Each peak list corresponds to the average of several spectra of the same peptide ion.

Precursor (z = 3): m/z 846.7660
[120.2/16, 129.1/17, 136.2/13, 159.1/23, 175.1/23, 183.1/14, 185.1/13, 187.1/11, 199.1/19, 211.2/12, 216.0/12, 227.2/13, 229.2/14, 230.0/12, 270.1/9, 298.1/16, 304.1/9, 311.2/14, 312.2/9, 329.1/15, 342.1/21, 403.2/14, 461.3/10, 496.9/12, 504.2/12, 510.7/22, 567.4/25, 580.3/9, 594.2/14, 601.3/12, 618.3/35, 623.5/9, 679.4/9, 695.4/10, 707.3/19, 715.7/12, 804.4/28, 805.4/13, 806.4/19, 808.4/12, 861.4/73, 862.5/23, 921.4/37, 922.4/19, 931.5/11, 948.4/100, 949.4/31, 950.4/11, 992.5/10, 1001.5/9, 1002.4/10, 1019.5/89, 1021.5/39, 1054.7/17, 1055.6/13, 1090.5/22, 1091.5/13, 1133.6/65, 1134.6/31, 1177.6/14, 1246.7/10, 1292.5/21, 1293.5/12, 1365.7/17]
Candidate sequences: {"LLDDHLVDVLLDSAASGWNTVER": 0.99}
Modifications: none | Matched intensity: 71% | Bonds covered: 19 of 22 | Order not shown by the fragments: D4-H5, V9-L10
Fragment assignments: imm. W 159.1; y1 175.1; a2 199.1; b2 227.2; y2 304.1; b3 342.1; y3 403.2; b8^2 461.3; y4 504.2; b9^2 or y9^2 510.7; b10^2 567.4; y11-H2O^2 580.3; b5 594.2; y5 618.3; a6 679.4; b6 707.3; y6 804.4; y6 iso1 805.4; b7 806.4; y7 861.4; y7 iso1 862.5; b8 921.4; b8 iso1 922.4; y8 948.4; y8 iso1 949.4; a9 992.5; y9-NH3 or b9-H2O 1002.4; y9 1019.5; y10 1090.5; y10 iso1 1091.5; b10 1133.6; b10 iso1 1134.6; y11 1177.6; b11 1246.7; y12 1292.5; y12 iso1 1293.5

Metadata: The sample analysed here came from Zea mays. Frag. method: HCD. Expect fragment mass errors of up to 0.5 m/z.